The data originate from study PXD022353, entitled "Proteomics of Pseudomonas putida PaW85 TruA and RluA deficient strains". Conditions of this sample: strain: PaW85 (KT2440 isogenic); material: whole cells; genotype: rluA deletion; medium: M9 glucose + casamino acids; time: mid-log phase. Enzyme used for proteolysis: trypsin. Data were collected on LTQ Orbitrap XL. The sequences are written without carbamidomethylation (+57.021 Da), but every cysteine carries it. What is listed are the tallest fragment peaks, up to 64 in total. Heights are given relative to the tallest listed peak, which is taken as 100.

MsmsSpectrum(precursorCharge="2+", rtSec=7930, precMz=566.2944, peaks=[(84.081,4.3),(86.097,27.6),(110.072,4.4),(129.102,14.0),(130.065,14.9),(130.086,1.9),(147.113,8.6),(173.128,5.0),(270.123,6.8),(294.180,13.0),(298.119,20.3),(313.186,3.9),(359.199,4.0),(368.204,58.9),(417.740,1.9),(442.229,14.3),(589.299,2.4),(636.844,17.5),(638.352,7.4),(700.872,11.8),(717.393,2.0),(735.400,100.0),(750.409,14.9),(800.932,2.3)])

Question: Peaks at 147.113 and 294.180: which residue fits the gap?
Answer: A residue mass of 147.068, that of phenylalanine (F), matches the observed gap of 147.067.

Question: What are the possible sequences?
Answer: (-17.03)-QWVPSKEFK (99%)

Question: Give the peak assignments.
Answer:
m/z 735.400: y6
m/z 368.204: y6^2+
m/z 298.119: b2
m/z 442.229: internal PSKE
m/z 129.102: y1-H2O
m/z 294.180: y2
m/z 147.113: y1
m/z 638.352: y5
m/z 270.123: a2
m/z 84.081: imm K-NH3
m/z 359.199: y6-H2O^2+
m/z 313.186: internal PSK
m/z 589.299: internal PSKEF
m/z 717.393: y6-H2O
m/z 417.740: y7^2+
m/z 130.086: y1-NH3

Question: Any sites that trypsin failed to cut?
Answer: The missed-cleavage count is 1, with no cut after K6.

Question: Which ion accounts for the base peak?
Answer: The ion at m/z 735.400 is y6, corresponding to the last 6 residues (PSKEFK), charge 1+.

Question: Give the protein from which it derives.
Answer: Pyruvate dehydrogenase E1 component (aceE, Q88QZ5), residues 808 to 816.

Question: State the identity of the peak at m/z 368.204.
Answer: The ion at m/z 368.204 is y6^2+, corresponding to the last 6 residues (PSKEFK), charge 2+.